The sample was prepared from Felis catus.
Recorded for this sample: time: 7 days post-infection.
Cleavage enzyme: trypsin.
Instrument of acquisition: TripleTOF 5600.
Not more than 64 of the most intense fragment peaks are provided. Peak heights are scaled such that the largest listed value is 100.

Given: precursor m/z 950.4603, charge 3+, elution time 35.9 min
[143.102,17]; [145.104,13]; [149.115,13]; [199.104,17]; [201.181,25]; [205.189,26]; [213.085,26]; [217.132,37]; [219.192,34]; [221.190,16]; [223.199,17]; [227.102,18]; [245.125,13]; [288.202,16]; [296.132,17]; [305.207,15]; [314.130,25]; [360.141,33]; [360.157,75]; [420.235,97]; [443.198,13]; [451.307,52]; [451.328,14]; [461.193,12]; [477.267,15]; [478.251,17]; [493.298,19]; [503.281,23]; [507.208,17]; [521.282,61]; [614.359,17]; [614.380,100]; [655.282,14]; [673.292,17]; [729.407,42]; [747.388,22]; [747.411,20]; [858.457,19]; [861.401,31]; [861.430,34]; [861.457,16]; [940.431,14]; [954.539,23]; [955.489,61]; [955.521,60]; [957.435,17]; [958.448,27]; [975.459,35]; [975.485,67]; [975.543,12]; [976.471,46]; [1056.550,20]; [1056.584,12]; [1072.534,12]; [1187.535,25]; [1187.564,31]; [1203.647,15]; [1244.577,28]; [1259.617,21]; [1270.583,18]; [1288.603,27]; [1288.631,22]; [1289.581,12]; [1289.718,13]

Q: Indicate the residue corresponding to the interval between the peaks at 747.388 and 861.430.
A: For a gap of 114.042, the match is asparagine (N), with residue mass 114.043.

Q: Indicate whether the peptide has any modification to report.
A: Yes, the peptide carries an iTRAQ 8-plex tag on the N-terminus and an iTRAQ 8-plex tag on K19.

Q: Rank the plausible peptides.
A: [iTRAQ8plex]-DTPENNPDTPFDFTPENYK[iTRAQ8plex] - 0.99

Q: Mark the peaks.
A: 360.16 = int. PFD, 420.24 = b1, 493.30 = a2, 503.28 = b2-18, 521.28 = b2, 614.38 = y2, 747.39 = b4, 861.43 = b5, 958.45 = b6-17, 975.46 = b6, 1072.53 = b7, 1187.54 = b8, 1270.58 = b9-18, 1288.60 = b9

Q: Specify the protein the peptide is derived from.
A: NADH dehydrogenase [ubiquinone] flavoprotein 2, mitochondrial (NDUFV2, A0ABI7W9K3), residues 43 to 61.

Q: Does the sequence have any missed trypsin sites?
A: No.

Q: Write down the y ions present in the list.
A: y2.